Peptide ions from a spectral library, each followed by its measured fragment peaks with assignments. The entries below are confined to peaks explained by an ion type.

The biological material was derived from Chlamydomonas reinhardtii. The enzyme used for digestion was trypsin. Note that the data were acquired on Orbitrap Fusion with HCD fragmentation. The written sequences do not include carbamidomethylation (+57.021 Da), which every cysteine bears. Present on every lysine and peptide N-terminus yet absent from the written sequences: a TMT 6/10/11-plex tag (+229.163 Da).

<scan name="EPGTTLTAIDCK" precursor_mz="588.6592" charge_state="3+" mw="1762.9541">
<productMz>230.170 359.212 376.276 536.308 614.333 651.334 697.372 715.384 828.468 911.507 929.511 936.501 1000.553</productMz>
<ab>18 7 100 29 12 50 12 29 12 6 9 10 13</ab>
<annotation>"tag ion" "b1" "y1" "y2" "b4" "y3" "b5-H2O" "b5" "b6" "b7-H2O" "b7" "y6" "b8"</annotation>
</scan>
How sure: 99%